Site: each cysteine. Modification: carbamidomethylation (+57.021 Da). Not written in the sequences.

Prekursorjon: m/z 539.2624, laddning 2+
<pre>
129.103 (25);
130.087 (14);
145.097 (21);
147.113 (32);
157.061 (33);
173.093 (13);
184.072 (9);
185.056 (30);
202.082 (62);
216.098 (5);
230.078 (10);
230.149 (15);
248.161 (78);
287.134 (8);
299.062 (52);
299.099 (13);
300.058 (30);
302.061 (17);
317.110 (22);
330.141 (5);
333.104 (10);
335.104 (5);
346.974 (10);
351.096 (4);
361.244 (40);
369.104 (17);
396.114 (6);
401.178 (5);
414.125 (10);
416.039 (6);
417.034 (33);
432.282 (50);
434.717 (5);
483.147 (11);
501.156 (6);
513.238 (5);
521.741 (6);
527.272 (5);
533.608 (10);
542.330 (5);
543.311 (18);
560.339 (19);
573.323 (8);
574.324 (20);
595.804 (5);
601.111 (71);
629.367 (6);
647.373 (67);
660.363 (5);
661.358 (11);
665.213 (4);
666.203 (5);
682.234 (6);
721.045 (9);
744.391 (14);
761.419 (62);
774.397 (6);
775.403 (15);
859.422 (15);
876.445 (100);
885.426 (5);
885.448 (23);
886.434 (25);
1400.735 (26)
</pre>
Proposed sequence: SNDNSQALTK
Estimated confidence: 99%
Other possibilities: n/a
Calculated mass: 1076.5098 Da
Mass error: +0.4 ppm
Explained intensity: 58%
Protein match: Merozoite surface protein 1 (MSP1, Q8I0U8)
Organism: Plasmodium falciparum
Observed mass: 1076.510 Da
Order not fixed by the main ion series: S1-N2
Fragment assignments: 129.103 [y1-H2O] | 130.087 [y1-NH3] | 147.113 [y1] | 184.072 [b2-H2O] | 185.056 [b2-NH3] | 202.082 [b2] | 216.098 [int. SQ] | 230.078 [int. ND] | 230.149 [y2-H2O] | 248.161 [y2] | 287.134 [int. SQA] | 299.099 [b3-H2O] | 317.110 [b3] | 330.141 [int. NSQ] | 361.244 [y3] | 401.178 [int. NSQA] | 414.125 [b4-NH3] | 432.282 [y4] | 501.156 [b5-NH3] | 542.330 [y5-H2O] | 543.311 [y5-NH3] | 560.339 [y5] | 629.367 [y6-H2O] | 647.373 [y6] | 744.391 [y7-NH3] | 761.419 [y7] | 859.422 [y8-NH3] | 876.445 [y8]

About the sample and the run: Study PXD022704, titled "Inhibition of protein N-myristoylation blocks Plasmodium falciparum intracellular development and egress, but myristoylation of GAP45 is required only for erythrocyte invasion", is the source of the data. Organism of origin: Plasmodium falciparum 3D7. Experimental condition: strain: 3D7; material: schizont-stage parasites (saponin-lysed infected erythrocytes); treatment: vehicle (DMSO); time: 11 hours labelling, 34 to 45 hours post-invasion; medium: RPMI 1640 with Albumax II; extract: YnMyr-labelled proteins, neutravidin enriched. Peptides were generated by digestion with trypsin. Acquired on Q Exactive.